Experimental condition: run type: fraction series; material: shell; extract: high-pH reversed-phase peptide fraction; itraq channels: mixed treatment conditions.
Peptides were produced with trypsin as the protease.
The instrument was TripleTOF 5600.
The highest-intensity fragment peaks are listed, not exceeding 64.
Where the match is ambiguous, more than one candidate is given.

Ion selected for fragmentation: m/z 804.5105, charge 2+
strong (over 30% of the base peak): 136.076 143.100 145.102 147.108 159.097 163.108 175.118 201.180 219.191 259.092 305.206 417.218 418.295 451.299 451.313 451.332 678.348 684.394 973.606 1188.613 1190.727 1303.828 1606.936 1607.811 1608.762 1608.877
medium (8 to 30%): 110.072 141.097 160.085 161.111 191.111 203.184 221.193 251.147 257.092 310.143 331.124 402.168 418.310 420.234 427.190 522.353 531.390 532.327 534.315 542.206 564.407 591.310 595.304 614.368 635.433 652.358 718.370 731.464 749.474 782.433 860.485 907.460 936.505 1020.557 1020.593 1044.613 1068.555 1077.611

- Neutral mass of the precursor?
  It is 1607.006 Da, since (m/z − 1.00728) × 2 gives that value.

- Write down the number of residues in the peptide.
  The peptide is 9 residues long.

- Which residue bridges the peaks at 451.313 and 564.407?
  Observed difference: 113.094. Matching residue: leucine or isoleucine (L/I). Residue mass: 113.084.

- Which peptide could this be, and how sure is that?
  (+304.21)-LLAEEIAIK(+304.21), 99%

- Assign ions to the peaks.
  y1 = 451.313, y2 = 564.407, y3 = 635.433, y8 = 1190.727, b1 = 418.295, b2 = 531.390, b4 = 731.464, b6 = 973.606, b7 = 1044.613

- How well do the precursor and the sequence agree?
  The m/z should be 804.5132 in theory, so the error is -3.4 ppm.